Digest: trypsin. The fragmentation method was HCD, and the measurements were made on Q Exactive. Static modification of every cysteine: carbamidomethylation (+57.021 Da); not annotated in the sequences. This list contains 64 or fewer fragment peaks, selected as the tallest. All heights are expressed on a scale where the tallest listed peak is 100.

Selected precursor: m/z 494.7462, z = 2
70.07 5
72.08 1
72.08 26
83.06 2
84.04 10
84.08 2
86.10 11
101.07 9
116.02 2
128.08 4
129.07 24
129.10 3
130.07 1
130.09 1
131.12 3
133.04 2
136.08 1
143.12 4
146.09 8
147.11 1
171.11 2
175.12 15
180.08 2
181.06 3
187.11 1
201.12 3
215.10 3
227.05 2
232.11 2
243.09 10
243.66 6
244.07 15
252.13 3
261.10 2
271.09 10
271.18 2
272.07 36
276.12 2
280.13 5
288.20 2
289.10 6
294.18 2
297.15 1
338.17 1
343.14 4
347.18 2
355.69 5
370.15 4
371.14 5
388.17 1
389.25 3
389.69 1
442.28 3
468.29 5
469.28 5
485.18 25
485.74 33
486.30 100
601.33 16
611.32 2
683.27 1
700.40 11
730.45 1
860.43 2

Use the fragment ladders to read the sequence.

Converting the precursor at m/z 494.7462 (2+) to neutral mass gives 987.478 Da.

y ladder from the C-terminus, baseline water + proton = 19.018:
y1 175.12: +156.10 = R
y2 288.20: +113.08 = L/I
y3 389.25: +101.05 = T
y4 486.30: +97.05 = P
y5 601.33: +115.03 = D
y6 700.40: +99.07 = V
y7 860.43: +160.03 = C(+57.02)
Between the last y ion and the whole peptide (MH+): 128.06 = Q

In the b series, reading runs from the N-terminus and begins at a proton (1.007):
b2 289.10: +288.09 = a gap that fits C(+57.02) + Q (order open)
b3 388.17: +99.07 = V

Record: peptide QCVDPTIR, matched; mass 987.481 Da, calculated. Caveat: nothing in these steps tells L from I.

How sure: almost certain, 99%
Fragment matches:
mz,ion
70.07,P immonium
72.08,V immonium
84.04,Q-17 immonium
86.10,L/I immonium
101.07,a1
133.04,C(cam) immonium
175.12,y1
187.11,internal-VD-28
215.10,internal-VD
243.66,y4^2
261.10,a2
271.09,b2-18
271.18,y2-17
272.07,b2-17
288.20,y2
289.10,b2
370.15,b3-18
371.14,b3-17
388.17,b3
389.25,y3
468.29,y4-18
469.28,y4-17
485.18,b4-18
485.74,precursor-18^2
486.30,y4
601.33,y5
700.40,y6
860.43,y7